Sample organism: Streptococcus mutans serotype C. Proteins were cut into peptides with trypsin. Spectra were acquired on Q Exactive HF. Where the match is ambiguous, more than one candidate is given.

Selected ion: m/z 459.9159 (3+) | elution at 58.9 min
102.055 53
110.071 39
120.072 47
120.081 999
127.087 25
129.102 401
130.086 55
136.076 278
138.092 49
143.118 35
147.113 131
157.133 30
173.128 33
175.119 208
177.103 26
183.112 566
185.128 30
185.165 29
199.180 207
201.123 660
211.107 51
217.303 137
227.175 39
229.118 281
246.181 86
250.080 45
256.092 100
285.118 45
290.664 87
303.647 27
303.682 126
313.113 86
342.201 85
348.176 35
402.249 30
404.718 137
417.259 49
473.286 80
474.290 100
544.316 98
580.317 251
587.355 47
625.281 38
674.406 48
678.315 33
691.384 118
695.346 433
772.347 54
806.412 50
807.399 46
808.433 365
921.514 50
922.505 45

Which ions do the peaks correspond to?
* 175.119 = y1 +R
* 417.259 = y3 +NK
* 580.317 = y4 +Y
* 290.664 = y4^2
* 695.346 = y5 +D
* 348.176 = y5^2
* 808.433 = y6 +L
* 404.718 = y6^2
* 921.514 = y7 +L
* 229.118 = b2 +EV
* 678.315 = y5-NH3
* 211.107 = b2-H2O
* 102.055 = a1
* 201.123 = a2
* 199.180 = int LL-CO
* 227.175 = int LL
* 342.201 = int DLL
* 136.076 = Y immonium

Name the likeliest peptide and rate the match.
#1 EVDLLLDYNKR, probability 99%

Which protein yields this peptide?
ATP-dependent helicase/deoxyribonuclease subunit B (rexB, Q8DT75), residues 994 to 1004.

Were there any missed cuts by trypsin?
missed=1; after K10.